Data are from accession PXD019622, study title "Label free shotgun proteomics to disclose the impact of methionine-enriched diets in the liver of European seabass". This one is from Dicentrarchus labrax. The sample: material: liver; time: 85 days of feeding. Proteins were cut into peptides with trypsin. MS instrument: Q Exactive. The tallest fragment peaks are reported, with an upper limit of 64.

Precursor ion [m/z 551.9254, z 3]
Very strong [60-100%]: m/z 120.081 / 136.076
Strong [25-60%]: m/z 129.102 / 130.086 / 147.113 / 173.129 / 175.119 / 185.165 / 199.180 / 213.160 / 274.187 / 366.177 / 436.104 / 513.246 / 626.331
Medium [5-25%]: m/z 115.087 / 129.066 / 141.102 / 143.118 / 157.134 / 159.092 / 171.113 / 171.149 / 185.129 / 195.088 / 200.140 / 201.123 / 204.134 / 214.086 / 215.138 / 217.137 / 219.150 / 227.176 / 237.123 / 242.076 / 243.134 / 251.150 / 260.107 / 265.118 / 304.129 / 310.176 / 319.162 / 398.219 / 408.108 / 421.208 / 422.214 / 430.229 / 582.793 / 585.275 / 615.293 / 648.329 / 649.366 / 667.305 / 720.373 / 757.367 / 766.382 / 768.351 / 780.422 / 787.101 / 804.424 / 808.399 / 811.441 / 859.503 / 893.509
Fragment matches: {"147.11": "y1", "310.18": "y2", "667.31": "y5", "768.35": "y6", "366.18": "b3", "513.25": "b4", "626.33": "b5", "757.37": "b6", "129.10": "y1-H2O", "130.09": "y1-NH3", "421.21": "y3-H2O", "201.12": "a2", "398.22": "internal LHF", "120.08": "imm. F", "136.08": "imm. Y"}
Ranked matches:
* DLHFLMETNNEYK (99%)
Modifications: none
Share of listed intensity explained: 41%
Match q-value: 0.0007
Source protein: Sorting nexin (snx9b, A0A8C4GTW9)
Measured neutral mass: 1652.754 Da